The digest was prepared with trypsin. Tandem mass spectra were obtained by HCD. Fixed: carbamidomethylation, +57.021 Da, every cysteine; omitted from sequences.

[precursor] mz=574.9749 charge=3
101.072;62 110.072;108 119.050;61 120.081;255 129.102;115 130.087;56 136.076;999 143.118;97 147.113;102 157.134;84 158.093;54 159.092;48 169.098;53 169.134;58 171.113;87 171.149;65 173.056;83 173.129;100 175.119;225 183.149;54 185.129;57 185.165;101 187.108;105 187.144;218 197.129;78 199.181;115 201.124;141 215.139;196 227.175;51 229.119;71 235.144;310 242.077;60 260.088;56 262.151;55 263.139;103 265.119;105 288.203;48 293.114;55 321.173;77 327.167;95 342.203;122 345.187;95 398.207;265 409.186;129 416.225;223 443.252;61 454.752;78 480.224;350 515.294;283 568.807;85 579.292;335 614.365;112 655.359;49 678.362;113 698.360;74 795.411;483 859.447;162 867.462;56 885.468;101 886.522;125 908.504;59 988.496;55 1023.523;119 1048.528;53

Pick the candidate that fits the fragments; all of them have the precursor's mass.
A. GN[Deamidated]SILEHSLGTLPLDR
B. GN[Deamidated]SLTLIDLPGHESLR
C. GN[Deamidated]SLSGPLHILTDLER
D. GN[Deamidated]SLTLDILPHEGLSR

The peptide is GN[Deamidated]SLTLIDLPGHESLR (B).

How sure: firm, 99%
Ions assigned:
mz,ion
175.119,y1
288.203,y2
321.173,y5(2+)
698.360,y6
795.411,y7
398.207,y7(2+)
908.504,y8
454.752,y8(2+)
1023.523,y9
568.807,y10(2+)
173.056,b2
260.088,b3
158.093,y1-17
242.077,b3-18
342.203,LID internal
443.252,TLID internal
110.072,imm H